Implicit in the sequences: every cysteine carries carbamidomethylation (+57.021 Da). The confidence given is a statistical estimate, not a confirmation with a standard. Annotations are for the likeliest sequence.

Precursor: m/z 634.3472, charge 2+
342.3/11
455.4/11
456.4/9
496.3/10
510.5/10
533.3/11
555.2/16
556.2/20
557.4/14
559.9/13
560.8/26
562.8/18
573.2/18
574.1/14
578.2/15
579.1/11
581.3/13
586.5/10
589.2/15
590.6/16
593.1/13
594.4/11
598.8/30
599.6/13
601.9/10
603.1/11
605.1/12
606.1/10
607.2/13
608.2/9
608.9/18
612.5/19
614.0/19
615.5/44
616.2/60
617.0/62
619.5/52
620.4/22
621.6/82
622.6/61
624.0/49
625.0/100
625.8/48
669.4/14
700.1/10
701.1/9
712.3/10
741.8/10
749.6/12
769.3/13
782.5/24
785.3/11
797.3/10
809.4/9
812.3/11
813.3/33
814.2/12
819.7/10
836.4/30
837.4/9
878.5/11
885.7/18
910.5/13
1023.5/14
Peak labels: 556.2 -> y4; 560.8 -> y9++; 581.3 -> b5-H2O; 599.6 -> b5; 625.0 -> precursor-H2O++; 669.4 -> y5; 712.3 -> b6; 782.5 -> y6; 910.5 -> y7; 1023.5 -> y8
Peptide call: FPLQLLSYMR
Estimated confidence: secure
Close rivals: nothing close
Mods: none
Mass error: +0.3 ppm
Explained intensity: 18%
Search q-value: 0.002
Species: Ceratopteris richardii
Observed mass: 1266.680 Da
Residues whose order the peaks leave open: S7-R10

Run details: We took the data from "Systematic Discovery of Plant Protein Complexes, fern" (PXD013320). The analysed material came from Ceratopteris richardii. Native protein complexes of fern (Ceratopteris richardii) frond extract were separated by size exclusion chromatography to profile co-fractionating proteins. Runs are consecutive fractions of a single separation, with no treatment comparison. Sample details: run type: fraction series; material: frond extract; extract: native extract, size exclusion chromatography. enzyme=trypsin. Recorded on Orbitrap Fusion. Fragment masses are of low resolution, good to about 0.5 m/z.